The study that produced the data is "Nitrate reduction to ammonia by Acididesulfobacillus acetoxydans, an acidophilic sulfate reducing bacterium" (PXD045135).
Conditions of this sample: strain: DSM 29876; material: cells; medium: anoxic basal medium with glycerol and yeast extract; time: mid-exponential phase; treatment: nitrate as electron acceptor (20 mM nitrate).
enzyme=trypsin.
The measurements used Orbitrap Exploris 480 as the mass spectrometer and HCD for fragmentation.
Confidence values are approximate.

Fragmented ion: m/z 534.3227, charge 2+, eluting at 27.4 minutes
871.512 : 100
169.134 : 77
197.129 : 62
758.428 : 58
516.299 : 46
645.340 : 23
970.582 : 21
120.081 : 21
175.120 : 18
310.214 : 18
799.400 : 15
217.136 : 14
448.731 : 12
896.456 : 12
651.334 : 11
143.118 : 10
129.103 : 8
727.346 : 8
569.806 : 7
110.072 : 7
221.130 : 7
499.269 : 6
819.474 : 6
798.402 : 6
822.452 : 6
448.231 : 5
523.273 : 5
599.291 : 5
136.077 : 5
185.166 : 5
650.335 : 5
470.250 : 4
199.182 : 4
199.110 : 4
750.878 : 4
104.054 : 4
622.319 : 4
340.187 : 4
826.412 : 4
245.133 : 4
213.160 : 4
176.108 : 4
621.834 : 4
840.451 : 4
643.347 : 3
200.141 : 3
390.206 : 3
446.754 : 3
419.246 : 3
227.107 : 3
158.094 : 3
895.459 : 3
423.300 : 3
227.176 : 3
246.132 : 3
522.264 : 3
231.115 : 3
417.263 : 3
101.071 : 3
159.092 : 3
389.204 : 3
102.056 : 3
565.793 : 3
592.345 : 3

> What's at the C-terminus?
It is arginine (R).

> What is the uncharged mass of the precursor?
1066.631 Da, i.e. (m/z − 1.00728) × 2.

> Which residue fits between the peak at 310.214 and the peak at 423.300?
Here the gap is 113.086, a match for leucine or isoleucine (L/I) with its residue mass of 113.084.

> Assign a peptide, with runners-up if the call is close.
PVILEPIMR (0.99)

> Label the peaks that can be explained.
m/z 175.12: y1
m/z 419.25: y3
m/z 516.30: y4
m/z 645.34: y5
m/z 758.43: y6
m/z 871.51: y7
m/z 970.58: y8
m/z 197.13: b2
m/z 310.21: b3
m/z 423.30: b4
m/z 158.09: y1-NH3
m/z 499.27: y4-NH3
m/z 169.13: a2
m/z 185.17: int VI-CO
m/z 199.18: int IL-CO
m/z 213.16: int VI
m/z 217.14: int IM-CO
m/z 227.18: int IL
m/z 245.13: int IM
m/z 340.19: int LEP
m/z 102.06: imm. E
m/z 104.05: imm. M